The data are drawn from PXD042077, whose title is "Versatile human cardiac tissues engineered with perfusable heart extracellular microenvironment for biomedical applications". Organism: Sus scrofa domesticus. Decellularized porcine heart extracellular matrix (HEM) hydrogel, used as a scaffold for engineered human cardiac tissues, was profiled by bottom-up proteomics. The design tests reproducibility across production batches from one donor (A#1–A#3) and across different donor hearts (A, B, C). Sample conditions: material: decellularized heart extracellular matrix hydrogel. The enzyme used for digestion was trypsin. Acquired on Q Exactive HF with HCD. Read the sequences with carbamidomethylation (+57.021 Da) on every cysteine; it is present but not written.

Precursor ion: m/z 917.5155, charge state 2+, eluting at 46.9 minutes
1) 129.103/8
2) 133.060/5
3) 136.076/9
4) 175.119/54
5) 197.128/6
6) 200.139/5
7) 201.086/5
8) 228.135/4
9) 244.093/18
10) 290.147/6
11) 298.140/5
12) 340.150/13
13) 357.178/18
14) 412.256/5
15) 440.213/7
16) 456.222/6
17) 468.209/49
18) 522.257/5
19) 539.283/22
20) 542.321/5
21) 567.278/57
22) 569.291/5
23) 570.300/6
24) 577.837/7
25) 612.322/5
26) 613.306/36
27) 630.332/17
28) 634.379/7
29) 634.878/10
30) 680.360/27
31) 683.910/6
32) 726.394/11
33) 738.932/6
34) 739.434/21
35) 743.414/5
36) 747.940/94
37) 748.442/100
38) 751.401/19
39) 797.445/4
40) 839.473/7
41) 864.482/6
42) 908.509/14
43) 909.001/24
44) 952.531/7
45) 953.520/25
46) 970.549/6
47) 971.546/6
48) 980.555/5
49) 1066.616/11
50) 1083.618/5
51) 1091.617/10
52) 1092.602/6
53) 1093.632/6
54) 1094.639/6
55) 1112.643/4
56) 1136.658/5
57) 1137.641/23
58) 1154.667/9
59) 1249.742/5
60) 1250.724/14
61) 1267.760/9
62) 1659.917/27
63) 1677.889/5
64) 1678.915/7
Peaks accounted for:
y(1) +R: 175.119
y(2) +D: 290.147
y(5) +PSR: 630.332
y(6) +L: 743.414
y(8) +NL: 970.549
y(9) +I: 1083.618
y(9)(2+): 542.321
y(10) +A: 1154.667
y(10)(2+): 577.837
y(11) +I: 1267.760
y(11)(2+): 634.379
y(12)(2+) +V: 683.910
y(13)(2+) +Q: 747.940
b(3) +(-17.03)-QLD: 340.150
b(4) +Q: 468.209
b(5) +V: 567.278
b(6) +I: 680.360
b(7) +A: 751.401
b(8) +I: 864.482
b(10) +NL: 1091.617
b(15): 1659.917
y(5)-18: 612.322
y(5)-17: 613.306
y(6)-17: 726.394
y(7)-17: 839.473
y(8)-18: 952.531
y(8)-17: 953.520
y(9)-17: 1066.616
y(10)-18: 1136.658
y(10)-17: 1137.641
y(11)-18: 1249.742
y(11)-17: 1250.724
y(13)-18(2+): 738.932
y(13)-17(2+): 739.434
a(2): 197.128
a(4): 440.213
a(5): 539.283
parent-18(2+): 908.509
parent-17(2+): 909.001
internal QV-28: 200.139
internal QV: 228.135
internal DQ: 244.093
internal LDQ: 357.178
internal QVIA: 412.256
internal PSRD: 456.222
y(11)(2+)+i: 634.878
y(13)(2+)+i: 748.442
y(8)+i: 971.546
ID: (-17.03)-QLDQVIAINLLPSRDR
Posterior probability: 0.99
Molecular formula: C80H136N24O25
Monoisotopic mass: 1833.0108 Da
Precursor error: +3.1 ppm
Cleavages seen: 10 of 15
Precursor neutral mass: 1833.016 Da